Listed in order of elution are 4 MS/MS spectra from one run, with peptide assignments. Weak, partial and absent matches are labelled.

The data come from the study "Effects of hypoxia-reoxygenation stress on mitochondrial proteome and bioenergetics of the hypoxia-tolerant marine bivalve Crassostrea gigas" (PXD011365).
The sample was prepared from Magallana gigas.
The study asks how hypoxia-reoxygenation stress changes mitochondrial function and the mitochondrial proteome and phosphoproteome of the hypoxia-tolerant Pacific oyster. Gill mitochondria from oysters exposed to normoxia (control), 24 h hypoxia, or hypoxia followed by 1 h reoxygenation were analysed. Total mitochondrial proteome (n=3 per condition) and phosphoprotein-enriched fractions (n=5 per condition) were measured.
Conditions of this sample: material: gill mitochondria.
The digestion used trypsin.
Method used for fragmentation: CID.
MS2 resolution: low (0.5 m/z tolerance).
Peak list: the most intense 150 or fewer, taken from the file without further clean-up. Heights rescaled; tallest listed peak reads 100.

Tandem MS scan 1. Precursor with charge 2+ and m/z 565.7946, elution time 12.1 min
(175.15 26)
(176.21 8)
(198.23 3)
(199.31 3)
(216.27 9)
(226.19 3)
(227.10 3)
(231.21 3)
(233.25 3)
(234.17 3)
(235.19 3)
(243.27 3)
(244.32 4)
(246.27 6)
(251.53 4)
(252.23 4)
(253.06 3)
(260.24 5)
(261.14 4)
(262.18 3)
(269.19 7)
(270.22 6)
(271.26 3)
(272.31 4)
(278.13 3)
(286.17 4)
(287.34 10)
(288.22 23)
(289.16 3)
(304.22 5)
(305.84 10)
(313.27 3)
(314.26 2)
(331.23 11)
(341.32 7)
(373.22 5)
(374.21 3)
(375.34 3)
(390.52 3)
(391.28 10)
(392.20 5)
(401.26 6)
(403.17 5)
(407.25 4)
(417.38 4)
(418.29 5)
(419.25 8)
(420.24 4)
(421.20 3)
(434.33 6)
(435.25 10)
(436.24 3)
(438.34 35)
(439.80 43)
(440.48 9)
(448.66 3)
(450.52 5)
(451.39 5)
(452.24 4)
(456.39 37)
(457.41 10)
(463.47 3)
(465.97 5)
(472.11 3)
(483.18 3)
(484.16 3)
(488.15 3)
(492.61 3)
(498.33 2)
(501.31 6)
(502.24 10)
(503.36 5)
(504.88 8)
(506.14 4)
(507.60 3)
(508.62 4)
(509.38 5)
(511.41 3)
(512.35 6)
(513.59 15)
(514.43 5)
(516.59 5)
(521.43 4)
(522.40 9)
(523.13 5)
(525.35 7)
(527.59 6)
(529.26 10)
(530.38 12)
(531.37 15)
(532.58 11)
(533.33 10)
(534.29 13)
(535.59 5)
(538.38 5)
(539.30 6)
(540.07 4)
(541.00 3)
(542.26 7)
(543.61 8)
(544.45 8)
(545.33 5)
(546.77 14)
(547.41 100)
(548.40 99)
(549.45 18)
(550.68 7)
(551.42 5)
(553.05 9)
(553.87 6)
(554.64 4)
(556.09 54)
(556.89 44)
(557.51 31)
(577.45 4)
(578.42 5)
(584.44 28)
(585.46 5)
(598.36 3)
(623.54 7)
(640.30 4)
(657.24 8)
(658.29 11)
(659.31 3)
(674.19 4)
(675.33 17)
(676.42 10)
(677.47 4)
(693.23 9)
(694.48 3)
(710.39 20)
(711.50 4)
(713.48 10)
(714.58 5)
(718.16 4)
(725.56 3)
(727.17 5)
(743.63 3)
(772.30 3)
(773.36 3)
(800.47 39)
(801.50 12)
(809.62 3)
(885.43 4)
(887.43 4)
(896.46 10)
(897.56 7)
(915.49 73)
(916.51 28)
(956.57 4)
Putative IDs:
- SKDSEQPLAR (99%)
Modifications: none | Termini: one end was not made by the enzyme
Labelled peaks: 175.15 y1, 246.27 y2, 456.39 y4, 584.44 y5, 713.48 y6, 800.47 y7, 915.49 y8, 522.40 y9²⁺, 216.27 b2, 331.23 b3, 418.29 b4, 547.41 b5, 675.33 b6, 772.30 b7, 885.43 b8, 956.57 b9, 341.32 y3-H2O, 438.34 y4-H2O, 198.23 b2-H2O, 313.27 b3-H2O, 401.26 b4-NH3, 529.26 b5-H2O, 658.29 b6-NH3, 457.41 y4 13C, 585.46 y5 13C, 659.31 b6-NH3 13C, 714.58 y6 13C, 801.50 y7 13C, 916.51 y8 13C

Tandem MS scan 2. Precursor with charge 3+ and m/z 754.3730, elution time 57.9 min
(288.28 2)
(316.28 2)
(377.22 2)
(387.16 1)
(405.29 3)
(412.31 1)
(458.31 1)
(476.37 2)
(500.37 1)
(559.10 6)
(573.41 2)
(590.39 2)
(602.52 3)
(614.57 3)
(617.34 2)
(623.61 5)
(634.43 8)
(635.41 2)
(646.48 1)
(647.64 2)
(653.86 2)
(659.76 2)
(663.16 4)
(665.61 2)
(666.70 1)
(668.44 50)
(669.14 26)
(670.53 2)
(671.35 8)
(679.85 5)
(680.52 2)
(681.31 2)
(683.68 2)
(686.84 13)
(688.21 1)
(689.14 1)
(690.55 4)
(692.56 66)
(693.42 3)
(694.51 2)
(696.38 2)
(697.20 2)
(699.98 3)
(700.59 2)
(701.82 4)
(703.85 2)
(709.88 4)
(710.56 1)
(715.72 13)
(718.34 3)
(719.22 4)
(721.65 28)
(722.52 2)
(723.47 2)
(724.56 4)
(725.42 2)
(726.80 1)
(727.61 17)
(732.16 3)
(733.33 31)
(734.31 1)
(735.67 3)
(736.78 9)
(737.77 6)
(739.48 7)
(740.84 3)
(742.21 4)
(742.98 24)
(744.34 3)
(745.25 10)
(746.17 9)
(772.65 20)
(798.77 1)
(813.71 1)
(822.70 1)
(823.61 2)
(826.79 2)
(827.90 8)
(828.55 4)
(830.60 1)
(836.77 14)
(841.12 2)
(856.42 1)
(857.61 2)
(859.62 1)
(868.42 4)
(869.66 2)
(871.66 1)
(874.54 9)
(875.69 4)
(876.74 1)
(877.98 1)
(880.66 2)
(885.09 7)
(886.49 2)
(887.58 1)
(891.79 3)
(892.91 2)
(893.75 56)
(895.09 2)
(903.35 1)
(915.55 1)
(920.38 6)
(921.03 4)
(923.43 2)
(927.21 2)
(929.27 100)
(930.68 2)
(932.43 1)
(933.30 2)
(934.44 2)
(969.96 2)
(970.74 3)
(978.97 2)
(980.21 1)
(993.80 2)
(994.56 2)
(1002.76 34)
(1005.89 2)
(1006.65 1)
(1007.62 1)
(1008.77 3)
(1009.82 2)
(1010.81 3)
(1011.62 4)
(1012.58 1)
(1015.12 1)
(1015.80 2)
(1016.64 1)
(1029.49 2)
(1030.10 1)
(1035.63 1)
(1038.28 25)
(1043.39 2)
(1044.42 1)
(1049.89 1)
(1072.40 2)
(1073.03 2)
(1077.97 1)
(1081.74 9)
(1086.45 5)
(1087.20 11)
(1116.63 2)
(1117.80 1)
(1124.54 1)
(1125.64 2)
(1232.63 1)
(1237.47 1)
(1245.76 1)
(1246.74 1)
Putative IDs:
- VSAM[Oxidation]ANQNALETFEHNSIIR (99%)
Modifications: oxidation on M4 | Termini: one end was not made by the enzyme
Labelled peaks: 739.48 y6, 868.42 y7, 679.85 y11²⁺, 772.65 y13²⁺, 836.77 y14²⁺, 893.75 y15²⁺, 929.27 y16²⁺, 1002.76 y17²⁺, 1038.28 y18²⁺, 692.56 y18³⁺, 1081.74 y19²⁺, 721.65 y19³⁺, 405.29 b4, 718.34 b7, 671.35 y11-NH3²⁺ or y11-H2O²⁺

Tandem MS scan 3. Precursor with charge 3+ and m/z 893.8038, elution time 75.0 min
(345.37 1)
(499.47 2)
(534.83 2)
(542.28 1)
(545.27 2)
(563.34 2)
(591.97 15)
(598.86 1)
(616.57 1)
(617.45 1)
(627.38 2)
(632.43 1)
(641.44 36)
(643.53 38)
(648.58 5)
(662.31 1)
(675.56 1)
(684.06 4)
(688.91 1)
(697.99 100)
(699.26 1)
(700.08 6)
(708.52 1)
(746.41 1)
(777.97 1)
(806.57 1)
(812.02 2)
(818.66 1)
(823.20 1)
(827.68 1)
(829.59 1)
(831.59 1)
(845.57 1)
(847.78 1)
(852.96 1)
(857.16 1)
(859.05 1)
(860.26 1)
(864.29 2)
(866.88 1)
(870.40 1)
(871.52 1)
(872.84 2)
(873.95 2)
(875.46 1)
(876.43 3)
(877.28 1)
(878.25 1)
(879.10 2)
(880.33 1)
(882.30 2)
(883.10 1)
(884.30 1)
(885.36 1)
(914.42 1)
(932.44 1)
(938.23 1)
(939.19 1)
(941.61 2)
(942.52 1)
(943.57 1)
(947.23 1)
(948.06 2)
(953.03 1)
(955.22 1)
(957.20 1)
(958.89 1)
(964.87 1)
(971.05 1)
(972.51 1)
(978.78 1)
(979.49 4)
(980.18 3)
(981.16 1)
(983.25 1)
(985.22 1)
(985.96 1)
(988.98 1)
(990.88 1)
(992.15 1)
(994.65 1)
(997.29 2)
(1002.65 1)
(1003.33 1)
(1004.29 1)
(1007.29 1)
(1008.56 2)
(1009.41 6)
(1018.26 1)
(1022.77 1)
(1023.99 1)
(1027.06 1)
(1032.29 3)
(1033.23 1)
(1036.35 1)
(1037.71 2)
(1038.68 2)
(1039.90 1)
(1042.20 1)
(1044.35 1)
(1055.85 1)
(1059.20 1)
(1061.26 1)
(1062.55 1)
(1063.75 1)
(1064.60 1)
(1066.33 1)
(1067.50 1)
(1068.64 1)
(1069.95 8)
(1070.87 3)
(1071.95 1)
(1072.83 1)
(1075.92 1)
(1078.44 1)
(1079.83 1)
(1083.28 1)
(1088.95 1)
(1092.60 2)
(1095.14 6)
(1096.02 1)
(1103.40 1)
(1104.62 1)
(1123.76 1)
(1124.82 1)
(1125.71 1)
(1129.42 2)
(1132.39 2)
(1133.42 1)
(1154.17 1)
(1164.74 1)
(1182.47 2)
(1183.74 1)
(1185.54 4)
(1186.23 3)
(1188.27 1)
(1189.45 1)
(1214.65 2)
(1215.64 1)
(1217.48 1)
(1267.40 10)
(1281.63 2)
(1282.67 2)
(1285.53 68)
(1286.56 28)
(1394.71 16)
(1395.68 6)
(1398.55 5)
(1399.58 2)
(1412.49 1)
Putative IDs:
- M[Oxidation]GRPDILVVAGGVIPPQDYDFLYK (85%)
Modifications: oxidation on M1 | Termini: one end was not made by the enzyme
Labelled peaks: 1285.53 y10, 643.53 y10²⁺, 1398.55 y11, 700.08 y11²⁺, 563.34 b11²⁺, 591.97 b12²⁺, 1281.63 b13, 641.44 b13²⁺, 1394.71 b14, 697.99 b14²⁺, 1185.54 b22²⁺, 882.30 y16-H2O²⁺, 979.49 b9-H2O, 1267.40 b23²⁺ or y10-H2O, 1282.67 b13 13C, 1286.56 y10 13C, 1395.68 b14 13C, 1399.58 y11 13C

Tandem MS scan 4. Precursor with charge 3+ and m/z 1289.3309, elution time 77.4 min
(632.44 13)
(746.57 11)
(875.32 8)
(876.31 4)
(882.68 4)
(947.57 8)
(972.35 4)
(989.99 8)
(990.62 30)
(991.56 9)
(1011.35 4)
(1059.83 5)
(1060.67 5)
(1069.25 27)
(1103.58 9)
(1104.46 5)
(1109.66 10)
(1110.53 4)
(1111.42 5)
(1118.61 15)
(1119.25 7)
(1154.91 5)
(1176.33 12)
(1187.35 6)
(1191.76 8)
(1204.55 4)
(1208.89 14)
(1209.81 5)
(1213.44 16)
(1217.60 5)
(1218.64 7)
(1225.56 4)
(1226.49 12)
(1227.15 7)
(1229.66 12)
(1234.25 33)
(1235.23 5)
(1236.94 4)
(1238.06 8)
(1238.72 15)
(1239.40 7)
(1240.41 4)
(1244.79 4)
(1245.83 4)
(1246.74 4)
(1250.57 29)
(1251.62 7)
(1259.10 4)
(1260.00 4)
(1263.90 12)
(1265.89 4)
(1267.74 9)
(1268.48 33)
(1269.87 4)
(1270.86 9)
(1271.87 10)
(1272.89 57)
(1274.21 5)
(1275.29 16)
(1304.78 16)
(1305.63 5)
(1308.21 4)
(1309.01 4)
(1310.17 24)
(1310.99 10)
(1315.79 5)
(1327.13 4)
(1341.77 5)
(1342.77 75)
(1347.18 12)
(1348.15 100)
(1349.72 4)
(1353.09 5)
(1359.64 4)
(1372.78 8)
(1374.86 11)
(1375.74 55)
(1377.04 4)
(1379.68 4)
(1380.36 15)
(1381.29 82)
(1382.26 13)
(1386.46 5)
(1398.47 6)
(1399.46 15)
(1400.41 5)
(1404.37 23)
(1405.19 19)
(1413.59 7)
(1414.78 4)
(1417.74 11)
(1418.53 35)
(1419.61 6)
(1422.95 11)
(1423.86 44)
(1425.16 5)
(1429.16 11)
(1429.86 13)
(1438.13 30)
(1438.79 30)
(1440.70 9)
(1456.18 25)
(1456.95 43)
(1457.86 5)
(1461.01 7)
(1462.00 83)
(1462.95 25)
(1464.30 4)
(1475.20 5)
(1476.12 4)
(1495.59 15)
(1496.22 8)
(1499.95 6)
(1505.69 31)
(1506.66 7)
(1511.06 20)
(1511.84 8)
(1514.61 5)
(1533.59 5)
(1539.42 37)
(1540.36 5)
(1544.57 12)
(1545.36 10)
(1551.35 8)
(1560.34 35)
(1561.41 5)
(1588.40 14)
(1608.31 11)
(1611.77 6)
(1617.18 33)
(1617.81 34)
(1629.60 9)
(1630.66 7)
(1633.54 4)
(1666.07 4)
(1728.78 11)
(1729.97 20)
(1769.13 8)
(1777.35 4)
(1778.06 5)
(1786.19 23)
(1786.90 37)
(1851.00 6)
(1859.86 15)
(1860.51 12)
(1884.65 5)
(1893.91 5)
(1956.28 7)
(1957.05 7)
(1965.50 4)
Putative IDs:
- TN[Deamidated]IPFLLNVLQHDQFLSGVVDTYFIDENPQLFK (50%)
- TNIPFLLN[Deamidated]VLQHDQFLSGVVDTYFIDENPQLFK (30%)
Localization is not certain.
Labelled peaks (top candidate): 632.44 y5, 746.57 y6, 875.32 y7, 990.62 y8, 1103.58 y9, 1250.57 y10, 1413.59 y11, 1514.61 y12, 1629.60 y13, 1728.78 y14, 1238.06 y21²⁺, 1769.13 y30²⁺, 1119.25 b20²⁺, 1227.15 b22²⁺, 1438.79 b25²⁺, 1496.22 b26²⁺, 1617.81 b28²⁺, 1786.90 b31²⁺, 1860.51 b32²⁺, 1611.77 y13-H2O, 1109.66 b10-NH3, 1429.86 b25-H2O²⁺, 876.31 y7 13C, 1104.46 y9 13C, 1110.53 b10-NH3 13C, 1251.62 y10 13C, 1414.78 y11 13C, 1630.66 y13 13C